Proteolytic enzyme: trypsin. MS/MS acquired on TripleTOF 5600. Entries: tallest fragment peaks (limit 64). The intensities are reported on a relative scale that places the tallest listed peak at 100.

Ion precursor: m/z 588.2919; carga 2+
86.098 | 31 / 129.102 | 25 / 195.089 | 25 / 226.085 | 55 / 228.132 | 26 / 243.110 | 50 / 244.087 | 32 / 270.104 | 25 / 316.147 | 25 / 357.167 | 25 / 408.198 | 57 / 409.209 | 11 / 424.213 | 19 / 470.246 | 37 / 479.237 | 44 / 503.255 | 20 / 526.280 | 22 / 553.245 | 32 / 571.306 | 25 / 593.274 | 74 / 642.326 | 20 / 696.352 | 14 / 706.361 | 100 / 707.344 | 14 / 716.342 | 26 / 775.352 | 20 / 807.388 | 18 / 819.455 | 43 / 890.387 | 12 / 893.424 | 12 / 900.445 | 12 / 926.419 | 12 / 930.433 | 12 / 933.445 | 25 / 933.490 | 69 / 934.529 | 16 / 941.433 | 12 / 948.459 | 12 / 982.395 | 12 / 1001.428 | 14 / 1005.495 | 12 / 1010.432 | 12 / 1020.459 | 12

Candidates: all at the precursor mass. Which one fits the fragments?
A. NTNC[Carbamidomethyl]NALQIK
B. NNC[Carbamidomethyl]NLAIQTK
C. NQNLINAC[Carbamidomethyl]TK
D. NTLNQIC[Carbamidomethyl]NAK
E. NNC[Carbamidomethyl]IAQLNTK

C; NQNLINAC[Carbamidomethyl]TK. b and y ions matched in the spectrum: 0 for A, 0 for B, 7 for C, 1 for D and 0 for E.

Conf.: 0.99
Labelled peaks: 706.361: y6, 593.274: y5, 933.490: y8, 408.198: y3, 226.085: b2-17, 243.110: b2, 479.237: y4, 819.455: y7, 470.246: b4, 86.098: immonium L/I, 129.102: y1-18